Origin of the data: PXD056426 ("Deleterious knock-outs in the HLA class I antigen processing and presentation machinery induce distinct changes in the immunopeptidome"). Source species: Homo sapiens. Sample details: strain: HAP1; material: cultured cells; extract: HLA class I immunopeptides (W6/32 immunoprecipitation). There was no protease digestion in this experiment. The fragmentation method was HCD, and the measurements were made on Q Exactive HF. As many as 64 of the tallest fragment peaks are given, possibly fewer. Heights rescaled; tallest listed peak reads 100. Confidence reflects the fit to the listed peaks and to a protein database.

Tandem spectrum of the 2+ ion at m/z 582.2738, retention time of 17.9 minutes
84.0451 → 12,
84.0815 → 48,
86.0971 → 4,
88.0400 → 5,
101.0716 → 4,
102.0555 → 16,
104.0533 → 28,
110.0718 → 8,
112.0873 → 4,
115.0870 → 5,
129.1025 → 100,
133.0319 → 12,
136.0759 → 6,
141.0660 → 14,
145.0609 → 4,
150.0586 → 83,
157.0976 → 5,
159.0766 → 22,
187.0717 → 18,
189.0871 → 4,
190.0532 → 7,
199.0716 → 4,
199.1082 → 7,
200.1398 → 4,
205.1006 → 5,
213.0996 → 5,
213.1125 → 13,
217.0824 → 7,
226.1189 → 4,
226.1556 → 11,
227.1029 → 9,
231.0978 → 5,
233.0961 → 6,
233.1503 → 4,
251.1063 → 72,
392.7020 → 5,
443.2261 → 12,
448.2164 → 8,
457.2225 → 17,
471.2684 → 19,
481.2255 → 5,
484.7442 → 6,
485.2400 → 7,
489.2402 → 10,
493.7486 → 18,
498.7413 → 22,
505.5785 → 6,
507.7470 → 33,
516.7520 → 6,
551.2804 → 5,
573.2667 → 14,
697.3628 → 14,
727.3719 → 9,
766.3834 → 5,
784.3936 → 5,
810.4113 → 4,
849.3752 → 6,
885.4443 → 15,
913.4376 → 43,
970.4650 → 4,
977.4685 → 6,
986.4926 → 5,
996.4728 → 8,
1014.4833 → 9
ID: GEKRPESETM
Reliability: firm
Other contenders: none
Mods: none; Molecular formula: C46H78N14O19S; Calculated monoisotopic mass: 1162.5288 Da; Precursor mass error: +3.6 ppm; Matched intensity: 66%; Cleavages seen: 7 of 9; From protein: Nucleolar pre-ribosomal-associated protein 1 (URB1, O60287); Location: 87-96; Species: Homo sapiens; Residues whose order the peaks leave open: G1-E2, P5-E6
Marked peaks: E-H2O immonium 84.0451 | K-NH3 immonium 84.0815 | E immonium 102.0555 | M immonium 104.0533 | R-NH3 immonium 112.0873 | y1 150.0586 | a2 159.0766 | b2 187.0717 | int. ES-CO 189.0871 | int. ES-H2O 199.0716 | int. PE-CO 199.1082 | int. ES 217.0824 | int. PE 227.1029 | int. ET 231.0978 | y2-H2O 233.0961 | y2 251.1063 | b7²⁺ 392.7020 | b8-H2O²⁺ 448.2164 | b8²⁺ 457.2225 | b4 471.2684 | y8²⁺ 489.2402 | b9-H2O²⁺ 498.7413 | b9²⁺ 507.7470 | prec-H2O²⁺ 573.2667 | b6 697.3628 | b7-H2O 766.3834 | b7 784.3936 | y7 849.3752 | a8 885.4443 | b8 913.4376 | y8 977.4685 | a9 986.4926 | b9-H2O 996.4728 | b9 1014.4833